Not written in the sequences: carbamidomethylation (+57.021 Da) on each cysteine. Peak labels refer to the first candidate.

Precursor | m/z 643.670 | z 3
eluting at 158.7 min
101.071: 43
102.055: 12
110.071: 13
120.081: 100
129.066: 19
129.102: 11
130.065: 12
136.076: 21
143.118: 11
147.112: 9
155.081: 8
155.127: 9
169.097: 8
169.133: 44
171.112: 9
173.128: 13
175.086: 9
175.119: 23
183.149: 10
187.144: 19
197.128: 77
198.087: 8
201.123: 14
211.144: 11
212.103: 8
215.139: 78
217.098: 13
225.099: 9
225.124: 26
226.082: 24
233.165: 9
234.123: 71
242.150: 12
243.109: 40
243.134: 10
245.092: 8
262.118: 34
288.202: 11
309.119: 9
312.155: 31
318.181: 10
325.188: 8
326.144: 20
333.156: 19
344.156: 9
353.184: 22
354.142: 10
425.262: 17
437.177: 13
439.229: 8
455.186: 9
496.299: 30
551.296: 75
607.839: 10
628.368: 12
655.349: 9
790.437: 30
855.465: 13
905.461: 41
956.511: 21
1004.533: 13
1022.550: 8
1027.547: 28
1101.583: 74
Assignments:
y1 +R: 175.119
y2 +L: 288.202
y3 +H: 425.262
y4 +A: 496.299
y6 +FF: 790.437
y7 +D: 905.461
y8 +V: 1004.533
y9 +P: 1101.583
y9 2+: 551.296
y10 2+ +L: 607.839
b2 +EI: 243.134
b2-H2O: 225.124
b3-H2O: 353.184
a1: 102.055
a2: 215.139
internal PV-CO: 169.133
internal LP-CO: 183.149
internal PV: 197.128
internal LP: 211.144
internal IQ: 242.150
internal QN: 243.109
internal PVD: 312.155
internal NQT-H2O: 326.144
internal NQT: 344.156
Imm-Q: 101.071
Imm-H: 110.071
Imm-F: 120.081
Peptide candidates: {"EIQNQTLPVDFFAHLR picked at isotope +1": "likely, 75%", "EIQN(+0.98)QTLPVDFFAHLR": "unlikely, 5%", "EIQNQ(+0.98)TLPVDFFAHLR": "unlikely, 5%"}
Protein's organism: Homo sapiens
Measured neutral mass: 1927.988 Da (M+1 peak)

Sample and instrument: Source organism: Homo sapiens. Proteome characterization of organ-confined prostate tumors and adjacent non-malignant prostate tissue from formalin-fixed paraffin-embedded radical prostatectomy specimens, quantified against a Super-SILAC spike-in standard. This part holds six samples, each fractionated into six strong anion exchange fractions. Conditions of this sample: material: prostate tissue, FFPE radical prostatectomy; method: Super-SILAC spike-in standard, Q Exactive; extract: whole cell protein extract, FASP digest, SAX fractionation. Cleaved with trypsin. Frag. method: HCD.